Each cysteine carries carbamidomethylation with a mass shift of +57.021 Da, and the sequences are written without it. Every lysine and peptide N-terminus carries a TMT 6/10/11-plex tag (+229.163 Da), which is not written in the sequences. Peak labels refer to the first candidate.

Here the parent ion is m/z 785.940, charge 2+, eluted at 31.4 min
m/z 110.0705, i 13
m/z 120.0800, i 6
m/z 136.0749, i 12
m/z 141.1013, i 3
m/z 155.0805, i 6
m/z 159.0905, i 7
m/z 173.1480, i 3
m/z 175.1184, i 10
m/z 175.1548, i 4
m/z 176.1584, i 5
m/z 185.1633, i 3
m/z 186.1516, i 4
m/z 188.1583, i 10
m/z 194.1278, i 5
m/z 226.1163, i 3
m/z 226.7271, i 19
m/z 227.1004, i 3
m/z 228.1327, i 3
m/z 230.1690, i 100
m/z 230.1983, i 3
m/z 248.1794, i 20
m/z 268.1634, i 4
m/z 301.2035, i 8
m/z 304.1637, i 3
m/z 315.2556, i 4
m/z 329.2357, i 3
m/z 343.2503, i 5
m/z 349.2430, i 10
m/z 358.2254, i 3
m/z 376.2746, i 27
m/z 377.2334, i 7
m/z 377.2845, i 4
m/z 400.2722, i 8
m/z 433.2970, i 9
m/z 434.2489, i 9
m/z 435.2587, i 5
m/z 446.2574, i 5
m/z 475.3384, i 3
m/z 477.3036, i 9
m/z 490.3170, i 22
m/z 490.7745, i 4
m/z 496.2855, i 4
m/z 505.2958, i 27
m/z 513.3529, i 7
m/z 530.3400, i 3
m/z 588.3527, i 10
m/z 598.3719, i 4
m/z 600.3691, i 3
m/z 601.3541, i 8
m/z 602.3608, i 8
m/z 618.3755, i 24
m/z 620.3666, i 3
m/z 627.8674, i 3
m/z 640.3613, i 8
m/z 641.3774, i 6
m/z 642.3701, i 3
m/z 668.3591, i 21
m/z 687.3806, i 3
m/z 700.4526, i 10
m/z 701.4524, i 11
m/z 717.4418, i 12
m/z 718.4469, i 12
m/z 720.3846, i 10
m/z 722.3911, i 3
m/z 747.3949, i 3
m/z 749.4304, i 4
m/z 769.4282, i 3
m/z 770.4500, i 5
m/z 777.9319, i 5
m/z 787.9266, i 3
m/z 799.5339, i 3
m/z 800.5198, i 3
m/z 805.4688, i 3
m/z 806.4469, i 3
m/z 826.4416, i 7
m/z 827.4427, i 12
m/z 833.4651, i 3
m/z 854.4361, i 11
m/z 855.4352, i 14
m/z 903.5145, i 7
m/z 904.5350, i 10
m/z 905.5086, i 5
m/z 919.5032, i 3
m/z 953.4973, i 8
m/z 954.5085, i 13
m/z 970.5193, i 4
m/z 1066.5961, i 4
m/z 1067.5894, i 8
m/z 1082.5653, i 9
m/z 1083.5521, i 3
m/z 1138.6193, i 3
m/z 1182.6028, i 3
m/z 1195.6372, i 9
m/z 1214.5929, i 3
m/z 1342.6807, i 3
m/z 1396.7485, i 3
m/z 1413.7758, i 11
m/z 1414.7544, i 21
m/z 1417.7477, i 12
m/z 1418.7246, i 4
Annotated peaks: 230.1690 is tag ion, 505.2958 is b3+, 376.2746 is y1+, 618.3755 is y4+, 490.3170 is y3+, 668.3591 is b4+, 717.4418 is y5+, 136.0749 is Y immonium, 854.4361 is b5+, 349.2430 is a1+, 433.2970 is y2+, 477.3036 is a3+, 953.4973 is b6+, 640.3613 is a4+, 601.3541 is y4-NH3+, 377.2334 is b1+, 826.4416 is a5+, 903.5145 is y6+, 159.0905 is W immonium, 120.0800 is F immonium, 377.2845 is y1+ iso1, 1066.5961 is y7+, 600.3691 is y4-H2O+
Proposed peptide: FGAYWVQGGK
Confidence: 0.99
Chemical formula: C70[13C]8H113N15[15N]2O17
Theoretical neutral mass: 1569.8709 Da
Bond coverage: 8 of 9
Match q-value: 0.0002

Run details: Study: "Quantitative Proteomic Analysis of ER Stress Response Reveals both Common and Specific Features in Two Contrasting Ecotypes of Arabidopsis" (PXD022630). Sample: Arabidopsis thaliana. Sample conditions: material: whole seedlings. enzyme=trypsin. Data were collected with HCD fragmentation on Q Exactive.